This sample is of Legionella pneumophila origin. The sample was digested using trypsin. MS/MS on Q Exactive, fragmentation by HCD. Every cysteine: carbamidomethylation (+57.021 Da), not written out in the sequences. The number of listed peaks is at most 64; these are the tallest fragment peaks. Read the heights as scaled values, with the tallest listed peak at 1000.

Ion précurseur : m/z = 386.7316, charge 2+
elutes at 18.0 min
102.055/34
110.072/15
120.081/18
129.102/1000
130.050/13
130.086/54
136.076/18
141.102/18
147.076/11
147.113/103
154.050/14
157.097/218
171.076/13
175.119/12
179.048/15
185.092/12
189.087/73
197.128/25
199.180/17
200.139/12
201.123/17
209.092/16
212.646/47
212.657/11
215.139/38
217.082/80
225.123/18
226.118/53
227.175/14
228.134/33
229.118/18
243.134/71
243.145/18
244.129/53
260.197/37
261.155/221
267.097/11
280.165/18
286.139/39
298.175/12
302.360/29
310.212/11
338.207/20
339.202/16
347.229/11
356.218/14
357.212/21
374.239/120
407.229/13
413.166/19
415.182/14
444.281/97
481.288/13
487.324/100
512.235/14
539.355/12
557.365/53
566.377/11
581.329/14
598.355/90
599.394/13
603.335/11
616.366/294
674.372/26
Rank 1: GVELLNK
Estimated confidence: confident
PTMs: none; Elemental formula: C34H61N9O11; Precursor error: -0.5 ppm; Share of listed intensity explained: 74%; Cleavages seen: 5 of 6; Neutral mass: 771.449 Da; Order not shown by the fragments: G1-V2
Fragment assignments:
102.055/34 [immonium E]
110.072/15 [unknown]
120.081/18 [unknown]
129.102/1000 [a_2]
130.050/13 [unknown]
130.086/54 [y_1-NH3]
136.076/18 [unknown]
141.102/18 [unknown]
147.076/11 [unknown]
147.113/103 [y_1]
154.050/14 [unknown]
157.097/218 [b_2]
171.076/13 [unknown]
175.119/12 [unknown]
179.048/15 [unknown]
185.092/12 [unknown]
189.087/73 [unknown]
197.128/25 [unknown]
199.180/17 [int. LL-CO]
200.139/12 [int. LN-CO]
201.123/17 [int. VE-CO]
209.092/16 [unknown]
212.646/47 [unknown]
212.657/11 [unknown]
215.139/38 [int. EL-CO]
217.082/80 [unknown]
225.123/18 [int. EL-H2O]
226.118/53 [unknown]
227.175/14 [int. LL]
228.134/33 [int. LN]
229.118/18 [int. VE]
243.134/71 [int. EL]
243.145/18 [y_2-H2O]
244.129/53 [y_2-NH3]
260.197/37 [unknown]
261.155/221 [y_2]
267.097/11 [unknown]
280.165/18 [unknown]
286.139/39 [b_3]
298.175/12 [unknown]
302.360/29 [unknown]
310.212/11 [unknown]
338.207/20 [int. ELL-H2O]
339.202/16 [unknown]
347.229/11 [unknown]
356.218/14 [int. ELL]
357.212/21 [y_3-NH3]
374.239/120 [y_3]
407.229/13 [unknown]
413.166/19 [unknown]
415.182/14 [unknown]
444.281/97 [unknown]
481.288/13 [unknown]
487.324/100 [y_4]
512.235/14 [unknown]
539.355/12 [unknown]
557.365/53 [unknown]
566.377/11 [unknown]
581.329/14 [unknown]
598.355/90 [y_5-H2O]
599.394/13 [unknown]
603.335/11 [unknown]
616.366/294 [y_5]
674.372/26 [unknown]